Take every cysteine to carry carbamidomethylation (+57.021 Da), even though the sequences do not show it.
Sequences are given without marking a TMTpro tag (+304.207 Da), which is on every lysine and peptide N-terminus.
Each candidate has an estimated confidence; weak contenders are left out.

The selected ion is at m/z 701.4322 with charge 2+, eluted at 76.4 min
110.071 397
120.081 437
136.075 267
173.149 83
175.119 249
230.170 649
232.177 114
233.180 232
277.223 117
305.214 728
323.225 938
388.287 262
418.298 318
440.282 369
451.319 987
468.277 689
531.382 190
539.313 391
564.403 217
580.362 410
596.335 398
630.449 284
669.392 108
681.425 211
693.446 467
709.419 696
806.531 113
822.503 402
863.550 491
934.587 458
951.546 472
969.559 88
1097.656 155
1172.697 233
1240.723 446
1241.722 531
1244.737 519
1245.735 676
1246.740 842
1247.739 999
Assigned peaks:
451.319 y1
580.362 y2
693.446 y3
806.531 y4
863.550 y5
934.587 y6
468.277 b1
539.313 b2
596.335 b3
709.419 b4
822.503 b5
951.546 b6
440.282 a1
681.425 a4
136.075 Y immonium
305.214 intact tag
Interpretation: YAGLLEK
P(correct): 99%
Theoretical neutral mass: 1400.8524 Da
Mass error: -1.9 ppm
Explained intensity: 45%
Backbone bonds with an ion: 6 of 6
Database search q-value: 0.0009
Taxon: Homo sapiens
Measured neutral mass: 1400.850 Da
Order taken from the database: none

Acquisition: Source organism: Homo sapiens. Proteins were cut into peptides with trypsin. MS2 spectra: HCD, acquired on Orbitrap Exploris 480.